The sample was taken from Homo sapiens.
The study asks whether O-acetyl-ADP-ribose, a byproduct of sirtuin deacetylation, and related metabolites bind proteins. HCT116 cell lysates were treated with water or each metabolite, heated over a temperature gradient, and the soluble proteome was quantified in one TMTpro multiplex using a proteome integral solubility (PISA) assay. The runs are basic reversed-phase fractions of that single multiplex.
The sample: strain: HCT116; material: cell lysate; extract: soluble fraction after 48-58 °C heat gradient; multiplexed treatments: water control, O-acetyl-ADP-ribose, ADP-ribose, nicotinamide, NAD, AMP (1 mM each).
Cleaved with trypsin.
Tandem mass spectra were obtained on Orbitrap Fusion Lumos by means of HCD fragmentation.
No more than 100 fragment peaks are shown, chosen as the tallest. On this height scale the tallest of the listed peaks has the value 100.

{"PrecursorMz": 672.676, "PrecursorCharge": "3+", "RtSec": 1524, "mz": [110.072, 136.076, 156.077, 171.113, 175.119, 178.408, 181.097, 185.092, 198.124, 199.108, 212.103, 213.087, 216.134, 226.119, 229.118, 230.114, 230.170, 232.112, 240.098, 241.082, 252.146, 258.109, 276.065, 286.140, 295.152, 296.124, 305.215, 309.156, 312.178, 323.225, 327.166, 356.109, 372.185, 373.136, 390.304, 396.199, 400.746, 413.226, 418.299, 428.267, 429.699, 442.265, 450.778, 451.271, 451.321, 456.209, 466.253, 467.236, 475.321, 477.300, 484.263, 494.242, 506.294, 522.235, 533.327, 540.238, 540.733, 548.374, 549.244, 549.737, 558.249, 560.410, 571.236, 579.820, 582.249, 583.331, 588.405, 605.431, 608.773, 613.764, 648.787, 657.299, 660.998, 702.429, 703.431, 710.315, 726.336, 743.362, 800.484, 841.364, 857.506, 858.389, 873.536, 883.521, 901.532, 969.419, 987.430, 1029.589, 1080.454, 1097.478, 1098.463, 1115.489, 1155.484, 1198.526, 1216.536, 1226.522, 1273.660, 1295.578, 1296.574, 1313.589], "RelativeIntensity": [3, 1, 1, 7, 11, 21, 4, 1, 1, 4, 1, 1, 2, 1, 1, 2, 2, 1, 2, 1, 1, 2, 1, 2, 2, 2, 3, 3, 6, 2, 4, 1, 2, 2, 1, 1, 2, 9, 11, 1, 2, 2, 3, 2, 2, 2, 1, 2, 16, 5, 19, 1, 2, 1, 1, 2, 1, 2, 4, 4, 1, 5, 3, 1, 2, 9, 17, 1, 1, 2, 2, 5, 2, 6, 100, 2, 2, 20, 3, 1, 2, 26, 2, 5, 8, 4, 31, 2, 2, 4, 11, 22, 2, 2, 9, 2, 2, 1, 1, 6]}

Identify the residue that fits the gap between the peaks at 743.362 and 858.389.
gap=115.027; residue=aspartate (D); residue mass=115.027

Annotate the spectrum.
* 110.072 = imm H
* 171.113 = int(GL)
* 175.119 = y1
* 181.097 = int(PT-H2O)
* 185.092 = int(DP-CO)
* 199.108 = int(PT)
* 212.103 = int(TQ-H2O)
* 213.087 = int(DP)
* 229.118 = int(LD)
* 230.114 = int(TQ)
* 240.098 = int(QE-H2O)
* 258.109 = int(QE)
* 276.065 = int(DC(+57.02))
* 286.140 = int(GLD)
* 295.152 = y2-NH3
* 305.215 = tag ion
* 309.156 = int(PTQ-H2O)
* 312.178 = y2
* 327.166 = int(PTQ)
* 372.185 = y6++
* 373.136 = int(QED)
* 390.304 = a1
* 396.199 = y3-NH3
* 413.226 = y3
* 418.299 = b1
* 429.699 = y7++
* 456.209 = int(PTQE)
* 466.253 = y4-H2O
* 467.236 = y4-NH3
* 475.321 = b2
* 484.263 = y4
* 549.244 = y9-H2O++
* 549.737 = y9-NH3++
* 558.249 = y9++
* 560.410 = a3
* 571.236 = int(PTQED)
* 583.331 = y5
* 588.405 = b3
* 608.773 = y10++
* 648.787 = y11-NH3++
* 657.299 = y11++
* 703.431 = b4
* 726.336 = y6-NH3
* 743.362 = y6
* 800.484 = b5
* 841.364 = y7-NH3
* 858.389 = y7
* 873.536 = a6
* 883.521 = b6-H2O
* 901.532 = b6
* 969.419 = y8-H2O
* 987.430 = y8
* 1029.589 = b7
* 1097.478 = y9-H2O
* 1098.463 = y9-NH3
* 1115.489 = y9
* 1198.526 = y10-H2O
* 1216.536 = y10
* 1273.660 = b9
* 1295.578 = y11-H2O
* 1296.574 = y11-NH3
* 1313.589 = y11

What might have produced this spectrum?
(+304.21)-LGLDPTQEDC(+57.02)VATHR
ID confidence: 0.99